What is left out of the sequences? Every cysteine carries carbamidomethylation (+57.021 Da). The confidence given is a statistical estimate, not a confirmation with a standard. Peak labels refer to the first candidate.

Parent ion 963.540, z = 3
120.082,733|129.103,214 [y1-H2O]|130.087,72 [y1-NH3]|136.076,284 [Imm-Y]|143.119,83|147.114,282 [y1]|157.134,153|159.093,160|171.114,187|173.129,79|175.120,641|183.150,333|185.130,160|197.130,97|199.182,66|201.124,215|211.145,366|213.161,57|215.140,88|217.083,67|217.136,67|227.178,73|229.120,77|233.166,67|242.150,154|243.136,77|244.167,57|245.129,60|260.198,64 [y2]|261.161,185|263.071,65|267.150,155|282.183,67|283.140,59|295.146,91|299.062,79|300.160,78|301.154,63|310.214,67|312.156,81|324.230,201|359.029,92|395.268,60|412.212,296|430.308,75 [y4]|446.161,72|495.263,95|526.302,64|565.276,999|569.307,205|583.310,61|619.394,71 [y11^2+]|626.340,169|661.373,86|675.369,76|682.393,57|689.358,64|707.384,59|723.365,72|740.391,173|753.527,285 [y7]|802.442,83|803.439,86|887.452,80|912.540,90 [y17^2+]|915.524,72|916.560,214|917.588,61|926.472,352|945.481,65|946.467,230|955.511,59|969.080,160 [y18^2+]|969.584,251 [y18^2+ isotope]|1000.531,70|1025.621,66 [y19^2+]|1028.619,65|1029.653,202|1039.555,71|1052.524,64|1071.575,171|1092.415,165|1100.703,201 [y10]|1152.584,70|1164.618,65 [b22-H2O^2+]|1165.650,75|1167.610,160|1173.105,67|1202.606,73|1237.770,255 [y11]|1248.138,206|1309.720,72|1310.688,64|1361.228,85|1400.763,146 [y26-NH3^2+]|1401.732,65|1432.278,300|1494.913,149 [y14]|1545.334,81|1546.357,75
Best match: AAIGTM(+15.99)DYIIDTISAVHALYPLLGLLK
Estimated probability: 90%
Not ruled out: none in contention
Formula: C134H218N30O38S
Monoisotopic mass: 2887.5769 Da
Explained intensity: 19%
Bond coverage: 10 of 26
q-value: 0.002
Taxon: Arabidopsis thaliana
Precursor neutral mass: 2887.598 Da
Order taken from the database: A1-Y8, D11-I13, S14-V16, A18-Y20, P21-L23, G24-L25

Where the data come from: organism=Arabidopsis thaliana. Experimental condition: strain: Col-0; genotype: wild type; material: seedlings (cotyledons); treatment: lincomycin; time: 6 days after sowing; extract: soluble protein fraction. The peptides come from proteins digested with trypsin. The data come from Q Exactive.